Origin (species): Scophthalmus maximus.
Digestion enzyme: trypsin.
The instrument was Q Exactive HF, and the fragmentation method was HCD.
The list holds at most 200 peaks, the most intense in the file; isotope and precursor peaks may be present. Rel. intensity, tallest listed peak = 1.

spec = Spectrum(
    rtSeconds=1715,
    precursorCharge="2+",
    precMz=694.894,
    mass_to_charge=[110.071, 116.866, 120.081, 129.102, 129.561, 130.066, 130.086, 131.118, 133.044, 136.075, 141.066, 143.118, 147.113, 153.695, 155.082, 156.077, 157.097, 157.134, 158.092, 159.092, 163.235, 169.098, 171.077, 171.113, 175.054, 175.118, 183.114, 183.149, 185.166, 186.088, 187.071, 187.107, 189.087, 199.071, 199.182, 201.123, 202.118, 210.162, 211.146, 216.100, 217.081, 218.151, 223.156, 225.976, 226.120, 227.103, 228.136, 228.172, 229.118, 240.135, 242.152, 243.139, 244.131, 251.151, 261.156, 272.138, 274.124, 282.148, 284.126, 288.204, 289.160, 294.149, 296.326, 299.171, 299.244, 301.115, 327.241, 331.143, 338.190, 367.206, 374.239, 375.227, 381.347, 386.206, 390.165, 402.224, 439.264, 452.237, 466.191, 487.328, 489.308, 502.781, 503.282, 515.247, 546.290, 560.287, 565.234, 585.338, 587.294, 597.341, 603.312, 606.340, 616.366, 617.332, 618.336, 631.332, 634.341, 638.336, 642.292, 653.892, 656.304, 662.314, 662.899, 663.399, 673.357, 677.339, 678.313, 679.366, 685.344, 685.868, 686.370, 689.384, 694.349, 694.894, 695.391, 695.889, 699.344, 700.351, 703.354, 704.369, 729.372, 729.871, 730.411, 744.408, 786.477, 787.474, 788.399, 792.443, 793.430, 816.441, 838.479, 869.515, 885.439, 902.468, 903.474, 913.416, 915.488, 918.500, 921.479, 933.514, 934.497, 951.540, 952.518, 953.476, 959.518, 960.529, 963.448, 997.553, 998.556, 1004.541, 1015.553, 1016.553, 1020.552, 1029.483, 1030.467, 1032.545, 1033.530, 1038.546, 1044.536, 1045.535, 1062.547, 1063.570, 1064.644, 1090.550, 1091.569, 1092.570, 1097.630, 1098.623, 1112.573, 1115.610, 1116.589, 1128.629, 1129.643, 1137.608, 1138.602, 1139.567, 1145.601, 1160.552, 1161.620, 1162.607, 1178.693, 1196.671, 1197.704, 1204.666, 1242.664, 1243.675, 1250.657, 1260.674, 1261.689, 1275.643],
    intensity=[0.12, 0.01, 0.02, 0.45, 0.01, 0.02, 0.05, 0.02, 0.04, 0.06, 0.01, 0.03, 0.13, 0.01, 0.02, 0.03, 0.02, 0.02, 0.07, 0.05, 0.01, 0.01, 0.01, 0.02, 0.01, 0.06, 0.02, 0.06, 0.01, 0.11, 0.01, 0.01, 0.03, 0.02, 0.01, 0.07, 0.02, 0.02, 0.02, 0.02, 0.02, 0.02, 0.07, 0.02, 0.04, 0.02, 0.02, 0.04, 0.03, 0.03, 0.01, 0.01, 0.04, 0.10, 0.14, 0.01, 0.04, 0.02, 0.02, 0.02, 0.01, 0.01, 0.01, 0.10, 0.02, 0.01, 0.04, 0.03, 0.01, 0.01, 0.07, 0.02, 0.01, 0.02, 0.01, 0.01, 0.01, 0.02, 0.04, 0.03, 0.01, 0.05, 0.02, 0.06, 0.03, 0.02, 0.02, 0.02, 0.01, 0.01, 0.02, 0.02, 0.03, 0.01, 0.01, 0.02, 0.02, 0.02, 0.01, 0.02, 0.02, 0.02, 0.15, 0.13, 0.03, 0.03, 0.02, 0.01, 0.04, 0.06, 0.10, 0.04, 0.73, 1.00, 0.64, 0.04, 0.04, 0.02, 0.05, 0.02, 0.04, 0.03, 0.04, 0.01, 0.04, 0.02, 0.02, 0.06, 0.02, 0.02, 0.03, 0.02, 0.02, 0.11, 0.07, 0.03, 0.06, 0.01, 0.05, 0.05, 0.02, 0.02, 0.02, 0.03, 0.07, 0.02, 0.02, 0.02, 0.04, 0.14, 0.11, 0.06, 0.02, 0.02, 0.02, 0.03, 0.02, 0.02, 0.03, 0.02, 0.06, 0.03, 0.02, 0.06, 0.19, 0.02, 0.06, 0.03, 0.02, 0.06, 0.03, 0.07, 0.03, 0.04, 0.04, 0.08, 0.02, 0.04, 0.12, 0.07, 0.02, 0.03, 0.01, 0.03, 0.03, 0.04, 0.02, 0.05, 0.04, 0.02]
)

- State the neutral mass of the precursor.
  1387.773 Da. Working: subtract the proton mass 1.00728 from the m/z, then multiply by 2.

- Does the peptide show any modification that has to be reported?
  Yes. Present: oxidation on M5.

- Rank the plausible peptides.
    KVVEM(+15.99)GLEILNK (prob. 0.99)

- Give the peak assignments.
  y(1)-H2O: 129.102
y(1)-NH3: 130.086
y(1): 147.113
b(2)-H2O: 210.162
b(2)-NH3: 211.146
b(2): 228.172
y(2)-NH3: 244.131
y(2): 261.156
a(3): 299.244
b(3): 327.241
y(3): 374.239
b(4)-NH3: 439.264
y(4): 487.328
b(5): 603.312
y(5): 616.366
precursor-CH4SO 2+: 662.899
precursor-CH4SO 2+ M+1: 663.399
precursor-NH3 2+: 686.370
precursor 2+: 694.894
precursor 2+ M+1: 695.391
precursor 2+ M+2: 695.889
y(7): 786.477
y(7) M+1: 787.474
y(8)-CH4SO: 869.515
b(8)-NH3: 885.439
b(8): 902.468
b(8) M+1: 903.474
y(8)-H2O: 915.488
y(8): 933.514
b(9)-H2O: 997.553
y(9)-CH4SO: 998.556
b(9): 1015.553
b(9) M+1: 1016.553
y(9)-H2O: 1044.536
y(9)-H2O M+1: 1045.535
y(9): 1062.547
b(10)-CH4SO: 1064.644
b(10): 1128.629
y(10): 1161.620
b(11): 1242.664
y(11)-NH3: 1243.675
y(11): 1260.674

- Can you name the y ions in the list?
  y1, y2, y3, y4, y5, y7, y8, y9, y10 and y11.

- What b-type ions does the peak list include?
  b2, b3, b5, b8, b9, b10 and b11.

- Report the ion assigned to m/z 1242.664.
  That's b(11) at m/z 1242.664, in other words the first 11 residues (KVVEMGLEILN), charge 1+.